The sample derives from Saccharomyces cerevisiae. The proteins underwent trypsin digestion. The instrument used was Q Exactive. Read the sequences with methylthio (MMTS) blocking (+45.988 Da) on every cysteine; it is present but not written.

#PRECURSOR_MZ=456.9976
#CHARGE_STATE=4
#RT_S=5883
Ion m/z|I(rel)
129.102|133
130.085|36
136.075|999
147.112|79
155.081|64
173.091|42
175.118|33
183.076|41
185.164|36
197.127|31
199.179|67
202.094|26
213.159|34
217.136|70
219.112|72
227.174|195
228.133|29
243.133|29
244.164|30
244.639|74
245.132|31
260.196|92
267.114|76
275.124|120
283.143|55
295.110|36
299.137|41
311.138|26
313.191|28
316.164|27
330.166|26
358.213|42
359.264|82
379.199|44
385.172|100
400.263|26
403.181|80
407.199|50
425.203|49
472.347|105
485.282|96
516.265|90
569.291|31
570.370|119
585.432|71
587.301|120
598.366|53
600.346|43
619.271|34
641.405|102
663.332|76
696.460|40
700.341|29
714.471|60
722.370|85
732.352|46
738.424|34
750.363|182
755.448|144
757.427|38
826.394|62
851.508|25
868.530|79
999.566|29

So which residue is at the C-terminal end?
K, that is, lysine.

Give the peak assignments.
147.112 is y1 +K, 244.164 is y2 +P, 400.263 is y3 +R, 570.370 is y5 +GI, 641.405 is y6 +A, 755.448 is y7 +N, 868.530 is y8 +L, 999.566 is y9 +M, 275.124 is b2 +HH, 403.181 is b3 +Q, 202.094 is b3^2, 516.265 is b4 +L, 663.332 is b5 +F, 826.394 is b6 +Y, 129.102 is y1-H2O, 130.085 is y1-NH3, 738.424 is y7-NH3, 851.508 is y8-NH3, 385.172 is b3-H2O, 217.136 is internal-ML-CO, 228.133 is internal-LN, 245.132 is internal-ML, 267.114 is internal-YM-CO, 283.143 is internal-FY-CO, 295.110 is internal-YM, 311.138 is internal-FY, 136.075 is immonium Y

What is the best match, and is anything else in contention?
HHQLFYMLNAGIRPK (confidence 99%)